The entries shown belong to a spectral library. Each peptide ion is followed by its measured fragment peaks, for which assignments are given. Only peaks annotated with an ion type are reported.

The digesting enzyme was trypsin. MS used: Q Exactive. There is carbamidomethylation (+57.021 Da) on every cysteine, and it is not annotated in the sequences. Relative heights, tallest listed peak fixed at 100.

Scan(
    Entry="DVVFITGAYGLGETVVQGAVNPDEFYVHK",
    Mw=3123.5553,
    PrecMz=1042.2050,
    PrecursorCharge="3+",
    x=np.array([215.103, 219.149, 228.134, 237.135, 247.144, 284.172, 314.171, 342.130, 383.238, 433.243, 461.238, 546.310, 693.369, 804.405, 822.406, 966.488, 1034.497, 1148.533, 1247.602, 1276.121, 1318.637, 1375.670, 1486.683, 1503.728, 1602.794, 1701.890]),
    abundance=np.array([74, 5, 6, 5, 9, 21, 100, 5, 9, 6, 39, 6, 8, 8, 16, 7, 56, 33, 23, 15, 7, 43, 20, 22, 39, 8]),
    ion=["b2", "int. VF-CO", "int. VQ", "int. VH", "int. VF", "y2", "b3", "int. PDE", "y3", "a4", "b4", "y4", "y5", "y6-H2O", "y6", "b9", "y8", "y9", "y10", "y24++", "y11", "y12", "y13-NH3", "y13", "y14", "y15"]
)
Match confidence: almost certain

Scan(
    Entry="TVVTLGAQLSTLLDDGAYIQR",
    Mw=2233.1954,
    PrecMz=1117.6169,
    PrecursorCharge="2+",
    x=np.array([171.112, 173.129, 175.119, 183.113, 201.124, 215.139, 242.150, 257.125, 282.182, 300.192, 303.179, 383.233, 401.241, 416.260, 496.314, 553.339, 579.326, 624.375, 707.384, 752.429, 822.409, 937.431, 1050.515, 1163.603, 1264.641, 1351.681, 1464.782, 1575.821, 1592.824, 1663.870, 1720.900]),
    abundance=np.array([5, 35, 19, 5, 72, 7, 8, 6, 8, 10, 22, 38, 10, 17, 11, 8, 8, 8, 100, 9, 46, 47, 56, 31, 43, 97, 58, 11, 26, 20, 65]),
    ion=["int. LG", "a2", "y1", "b2-H2O", "b2", "int. TL", "int. QL", "int. GAQ", "b3-H2O", "b3", "y2", "b4-H2O", "b4", "y3", "b5-H2O", "b6-H2O", "y4", "b7-H2O", "y6", "b8-H2O", "y7", "y8", "y9", "y10", "y11", "y12", "y13", "y14-NH3", "y14", "y15", "y16"]
)
Match confidence: almost certain

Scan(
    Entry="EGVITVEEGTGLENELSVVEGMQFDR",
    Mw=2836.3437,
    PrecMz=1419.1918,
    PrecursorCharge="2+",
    x=np.array([201.123, 215.139, 259.091, 268.130, 286.139, 371.228, 437.213, 482.263, 500.274, 565.274, 581.330, 710.374, 753.333, 882.378, 981.443, 1080.512, 1167.544, 1280.623, 1409.684, 1523.729, 1652.767, 1765.850, 1822.854, 1923.928, 1980.943, 2109.966, 2222.034, 2239.035]),
    abundance=np.array([7, 6, 6, 8, 51, 9, 22, 51, 13, 33, 21, 19, 98, 100, 82, 33, 86, 41, 27, 45, 45, 9, 47, 25, 49, 21, 21, 31]),
    ion=["int. TV", "int. IT", "int. EE", "b3-H2O", "b3", "int. GVIT", "y3", "b5-H2O", "b5", "y4", "b6-H2O", "b7-H2O", "y6", "y7", "y8", "y9", "y10", "y11", "y12", "y13", "y14", "y15", "y16", "y17", "y18", "y19", "y20-NH3", "y20"]
)
Match confidence: almost certain